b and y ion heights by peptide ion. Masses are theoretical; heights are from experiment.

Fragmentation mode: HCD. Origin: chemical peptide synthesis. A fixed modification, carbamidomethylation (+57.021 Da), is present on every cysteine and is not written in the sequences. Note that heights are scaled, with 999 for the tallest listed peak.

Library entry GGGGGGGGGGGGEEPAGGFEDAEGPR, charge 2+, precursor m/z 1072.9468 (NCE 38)
115.050 66 b2
172.072 100 b3
175.119 126 y1
229.093 152 b4
272.172 125 y2
286.115 161 b5
329.193 805 y3
343.136 125 b6
400.158 54 b7
457.179 42 b8
458.236 115 y4
514.200 42 b9
529.273 913 y5
571.222 22 b10
644.300 200 y6
685.265 19 b12
773.342 115 y7
814.307 24 b13
920.411 74 y8
943.350 13 b14
977.432 142 y9
1034.454 351 y10
1105.491 123 y11
1202.544 999 y12
1331.586 142 y13
1460.629 38 y14
1517.650 56 y15
1574.672 57 y16
1631.693 52 y17
1688.715 35 y18

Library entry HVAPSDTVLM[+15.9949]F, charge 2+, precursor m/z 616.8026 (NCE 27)
166.086 202 y1
237.135 83 b2
308.172 73 b3
313.122 339 y2
354.669 41 b7^2
404.203 325 b8^2
426.206 129 y3
460.745 194 b9^2
525.274 24 y4
534.263 85 b10^2
708.331 205 b7
807.400 999 b8
920.484 469 b9
996.471 17 y9
1067.519 80 b10

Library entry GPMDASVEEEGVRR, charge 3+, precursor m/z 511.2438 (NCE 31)
155.081 247 b2
175.119 62 y1
244.159 14 y4^2
286.122 31 b3
308.680 26 y5^2
373.201 45 y6^2
401.149 51 b4
437.723 31 y7^2
472.186 11 b5
487.257 61 y8^2
530.773 264 y9^2
566.291 551 y10^2
616.353 16 y5
623.805 999 y11^2
689.325 971 y12^2
737.851 8 y13^2
745.395 11 y6
874.438 11 y7

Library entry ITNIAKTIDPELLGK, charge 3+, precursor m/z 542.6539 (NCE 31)
147.113 106 y1
204.134 394 y2
215.139 641 b2
317.218 264 y3
328.703 360 y6^2
329.182 307 b3
371.727 6 b7^2
386.216 40 y7^2
430.302 170 y4
442.266 55 b4
485.782 16 b9^2
493.282 17 y9^2
513.303 22 b5
534.308 12 b10^2
557.329 172 y10^2
559.345 58 y5
592.848 385 y11^2
598.830 36 b11^2
641.398 38 b6
649.390 204 y12^2
655.372 17 b12^2
656.398 999 y6
706.411 927 y13^2
740.424 19 b14^2
742.446 95 b7
756.935 965 y14^2
771.425 264 y7
855.530 7 b8
884.509 136 y8
970.557 39 b9
985.556 315 y9
1113.651 120 y10
1184.688 115 y11
1196.652 30 b11
1309.736 20 b12

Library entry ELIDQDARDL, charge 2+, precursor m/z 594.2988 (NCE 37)
132.102 266 y1
243.134 344 b2
474.267 722 y4
589.294 232 y5
717.353 468 y6
832.380 999 y7
945.464 390 y8

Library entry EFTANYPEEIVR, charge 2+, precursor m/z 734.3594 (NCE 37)
175.119 211 y1
274.187 64 y2
277.118 117 b2
371.708 45 y6^2
378.166 39 b3
387.271 117 y3
449.203 5 b4
453.240 6 y7^2
516.314 162 y4
563.246 8 b5
645.357 79 y5
742.409 999 y6
905.473 295 y7
1019.516 317 y8
1090.553 200 y9
1191.600 150 y10